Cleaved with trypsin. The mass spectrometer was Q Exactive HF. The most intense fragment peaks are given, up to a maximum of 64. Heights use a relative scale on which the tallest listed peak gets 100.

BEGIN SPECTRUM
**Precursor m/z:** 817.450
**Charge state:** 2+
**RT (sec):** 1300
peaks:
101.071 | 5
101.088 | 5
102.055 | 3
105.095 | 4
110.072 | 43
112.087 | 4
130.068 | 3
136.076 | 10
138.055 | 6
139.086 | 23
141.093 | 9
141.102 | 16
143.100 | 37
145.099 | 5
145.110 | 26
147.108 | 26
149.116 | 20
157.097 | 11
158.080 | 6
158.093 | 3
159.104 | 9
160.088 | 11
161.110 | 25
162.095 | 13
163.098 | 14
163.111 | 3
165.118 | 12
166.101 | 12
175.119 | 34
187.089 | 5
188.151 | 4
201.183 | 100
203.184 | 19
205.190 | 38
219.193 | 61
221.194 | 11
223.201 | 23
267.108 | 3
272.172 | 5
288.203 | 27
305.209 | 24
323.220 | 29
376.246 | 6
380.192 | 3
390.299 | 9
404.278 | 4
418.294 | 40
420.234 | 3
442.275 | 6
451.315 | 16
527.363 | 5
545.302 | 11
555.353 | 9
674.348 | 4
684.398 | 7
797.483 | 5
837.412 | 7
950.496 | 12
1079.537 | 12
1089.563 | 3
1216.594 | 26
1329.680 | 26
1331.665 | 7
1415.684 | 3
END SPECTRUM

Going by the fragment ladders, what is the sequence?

Converting the precursor at m/z 817.450 (2+) to neutral mass gives 1632.885 Da.

The y-ion series, read from the C-terminus, with a start of 19.018 (water plus a proton):
y1 175.119: +156.101 = R
y2 288.203: +113.084 = L/I
y4 545.302: +257.099 = a gap consistent with A + W, or E + Q
y5 674.348: +129.046 = E
y6 837.412: +163.064 = Y
y7 950.496: +113.084 = L/I
y8 1079.537: +129.041 = E
y9 1216.594: +137.057 = H
Whole peptide (MH+) minus the last y ion: 417.30 = L/I with the terminal +304.21

We read the b series from the N-terminus, starting from a proton (1.007):
b1 418.294: +417.287 = L/I with the terminal +304.21
b2 555.353: +137.059 = H
b3 684.398: +129.045 = E
b4 797.483: +113.085 = L/I

Partial sequence: (itraq8)-LHELYE<257.099>LR. Mass does not tell L from I, so L stands for either.

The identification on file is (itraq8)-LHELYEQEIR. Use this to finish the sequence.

QE weighs 257.101, for the gap of 257.099.
Whole peptide: calculated 1632.878 Da, measured 1632.885.

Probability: 99%
Ion assignments: 101.071 [imm(Q)]; 102.055 [imm(E)]; 110.072 [imm(H)]; 112.087 [imm(R-NH3)]; 136.076 [imm(Y)]; 158.093 [y1-NH3]; 175.119 [y1]; 288.203 [y2]; 380.192 [int HEL]; 390.299 [a1]; 418.294 [b1]; 527.363 [a2]; 545.302 [y4]; 555.353 [b2]; 674.348 [y5]; 684.398 [b3]; 797.483 [b4]; 837.412 [y6]; 950.496 [y7]; 1079.537 [y8]; 1216.594 [y9]